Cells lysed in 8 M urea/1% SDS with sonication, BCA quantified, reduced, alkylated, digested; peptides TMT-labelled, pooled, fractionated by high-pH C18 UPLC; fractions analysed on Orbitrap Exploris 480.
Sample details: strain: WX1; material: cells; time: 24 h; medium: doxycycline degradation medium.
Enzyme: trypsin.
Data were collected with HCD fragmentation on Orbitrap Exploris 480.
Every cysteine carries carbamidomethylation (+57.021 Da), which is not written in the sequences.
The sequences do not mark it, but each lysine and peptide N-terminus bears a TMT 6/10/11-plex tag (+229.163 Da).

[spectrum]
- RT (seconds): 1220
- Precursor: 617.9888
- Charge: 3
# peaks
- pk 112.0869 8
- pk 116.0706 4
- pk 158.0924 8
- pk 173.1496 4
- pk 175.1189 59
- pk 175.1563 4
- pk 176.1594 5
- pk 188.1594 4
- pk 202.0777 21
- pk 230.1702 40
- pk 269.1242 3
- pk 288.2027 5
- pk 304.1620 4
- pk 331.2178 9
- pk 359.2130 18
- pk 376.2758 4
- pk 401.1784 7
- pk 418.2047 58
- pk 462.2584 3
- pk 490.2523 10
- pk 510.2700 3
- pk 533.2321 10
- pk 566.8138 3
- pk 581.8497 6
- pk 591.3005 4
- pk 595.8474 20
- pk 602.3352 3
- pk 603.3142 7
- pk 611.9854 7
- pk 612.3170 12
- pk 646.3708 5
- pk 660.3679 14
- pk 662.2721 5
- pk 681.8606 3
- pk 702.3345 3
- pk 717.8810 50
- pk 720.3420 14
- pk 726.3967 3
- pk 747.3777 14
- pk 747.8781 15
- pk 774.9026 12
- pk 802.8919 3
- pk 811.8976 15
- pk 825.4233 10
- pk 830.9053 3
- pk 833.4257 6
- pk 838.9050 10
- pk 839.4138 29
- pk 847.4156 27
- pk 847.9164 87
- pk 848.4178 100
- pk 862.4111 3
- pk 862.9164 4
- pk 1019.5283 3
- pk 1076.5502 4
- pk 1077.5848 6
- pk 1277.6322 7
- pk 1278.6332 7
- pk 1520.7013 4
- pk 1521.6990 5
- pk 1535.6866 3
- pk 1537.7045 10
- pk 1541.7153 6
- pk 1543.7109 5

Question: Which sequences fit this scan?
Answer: EMETLKEDNER [firm, 98%]

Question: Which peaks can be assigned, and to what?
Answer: 112.09 = imm(R-NH3) | 158.09 = y1-NH3 | 175.12 = y1 | 230.17 = cleaved tag | 304.16 = y2 | 331.22 = a1 | 359.21 = b1 | 401.18 = y3-NH3 | 418.20 = y3 | 462.26 = a2 | 490.25 = b2 | 510.27 = y6^2 | 533.23 = y4 | 566.81 = y7^2 | 591.30 = a3 | 595.85 = b6^2 | 602.34 = internal-KED | 611.99 = p-H2O^3 | 612.32 = p-NH3^3 | 660.37 = b7^2 | 662.27 = y5 | 681.86 = y9^2 | 702.33 = b4-H2O | 717.88 = b8^2 | 720.34 = b4 | 747.38 = y10^2 | 747.88 = y10^2+i | 774.90 = b9^2 | 830.91 = b10-NH3^2 | 833.43 = b5 | 1019.53 = y6

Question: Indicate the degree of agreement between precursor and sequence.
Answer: That is an error of -0.2 ppm, since the calculated m/z is 617.9889.

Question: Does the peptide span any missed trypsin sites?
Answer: 1 altogether: after K6.

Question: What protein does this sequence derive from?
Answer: ATP synthase subunit b (atpF, A0A1Z3W0T9, Chryseobacterium indologenes), residues 58 to 68 (shared; other genes: 1).